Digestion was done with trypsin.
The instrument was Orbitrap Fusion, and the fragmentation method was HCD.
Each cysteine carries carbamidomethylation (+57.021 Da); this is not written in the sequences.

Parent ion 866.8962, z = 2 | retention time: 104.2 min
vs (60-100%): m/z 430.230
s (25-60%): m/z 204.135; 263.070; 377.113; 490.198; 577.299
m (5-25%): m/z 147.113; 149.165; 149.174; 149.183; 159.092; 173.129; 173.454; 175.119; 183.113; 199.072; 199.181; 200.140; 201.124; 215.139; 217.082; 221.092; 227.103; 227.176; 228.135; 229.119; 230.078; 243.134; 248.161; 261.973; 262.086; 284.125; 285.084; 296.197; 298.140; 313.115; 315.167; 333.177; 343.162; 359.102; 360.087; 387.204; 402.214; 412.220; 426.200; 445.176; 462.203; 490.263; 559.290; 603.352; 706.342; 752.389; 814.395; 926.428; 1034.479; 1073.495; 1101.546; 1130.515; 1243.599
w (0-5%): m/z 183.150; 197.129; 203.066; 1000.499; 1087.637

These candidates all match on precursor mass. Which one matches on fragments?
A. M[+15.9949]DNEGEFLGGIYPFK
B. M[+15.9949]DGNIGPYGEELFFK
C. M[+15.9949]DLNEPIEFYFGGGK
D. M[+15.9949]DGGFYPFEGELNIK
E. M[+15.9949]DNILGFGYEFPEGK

Option E.

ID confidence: 0.99
Fragment annotation: [(147.11, "y1+"), (199.07, "b2-CH4SO+"), (199.18, "int IL-CO"), (200.14, "int NI-CO"), (204.14, "y2+"), (221.09, "int GY"), (227.10, "int PE"), (227.18, "int IL"), (228.14, "int NI"), (230.08, "int DN"), (263.07, "b2+"), (284.13, "int PEG"), (313.12, "b3-CH4SO+"), (315.17, "y3-H2O+"), (333.18, "y3+"), (343.16, "int DNI"), (359.10, "b3-H2O+"), (360.09, "b3-NH3+"), (377.11, "b3+"), (412.22, "y4-H2O+"), (426.20, "y7-H2O++"), (430.23, "y4+"), (462.20, "a4+"), (490.20, "b4+"), (559.29, "y5-H2O+"), (577.30, "y5+"), (706.34, "y6+"), (926.43, "y8+"), (1073.50, "y9+"), (1130.52, "y10+"), (1243.60, "y11+")]